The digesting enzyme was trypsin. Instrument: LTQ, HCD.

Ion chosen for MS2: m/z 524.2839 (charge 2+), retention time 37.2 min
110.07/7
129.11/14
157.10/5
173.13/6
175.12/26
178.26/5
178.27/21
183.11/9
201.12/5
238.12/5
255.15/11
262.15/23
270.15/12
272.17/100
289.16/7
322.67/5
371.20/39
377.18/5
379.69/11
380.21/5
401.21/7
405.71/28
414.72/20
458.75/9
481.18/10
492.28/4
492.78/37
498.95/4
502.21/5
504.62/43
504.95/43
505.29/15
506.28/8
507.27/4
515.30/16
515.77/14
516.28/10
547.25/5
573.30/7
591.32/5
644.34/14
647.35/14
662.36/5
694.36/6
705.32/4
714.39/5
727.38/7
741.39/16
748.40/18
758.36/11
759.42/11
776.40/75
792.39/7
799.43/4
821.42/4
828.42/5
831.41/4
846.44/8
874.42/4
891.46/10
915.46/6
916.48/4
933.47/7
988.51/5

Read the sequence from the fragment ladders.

Neutral precursor mass: 1046.553 Da, from m/z 524.2839 at charge 2+.

Series: y; read from: C-terminus; start: water plus a proton (19.018):
y1 175.12: +156.10 = R
y2 272.17: +97.05 = P
y3 401.21: +129.04 = E
y? 792.39: +391.18 = an unassigned stretch
y? 891.46: +99.07 = V
From the final y ion to the whole peptide (MH+): 156.10 = R

b-ion ladder, read starting at the N-terminus, from a single proton (1.007):
b? 647.35: +646.34 = an unassigned stretch
b? 776.40: +129.05 = E
The gap from the last b ion to the whole peptide (MH+, less water) is 253.15, which corresponds to possibly P + R (order not shown)

Combined: RV{391.18}EPR. These steps give only the mass of each gap.

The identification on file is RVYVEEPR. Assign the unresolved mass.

YVE accounts for the 391.18 gap (calc. 391.174).
The peptide's calculated mass is 1046.551 Da.

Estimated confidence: high, 98%
Assignments: 175.12 [y1], 272.17 [y2], 401.21 [y3], 792.39 [y6], 891.46 [y7], 647.35 [b5], 776.40 [b6], 255.15 [y2-NH3], 748.40 [a6], 515.77 [p-NH3(2+)]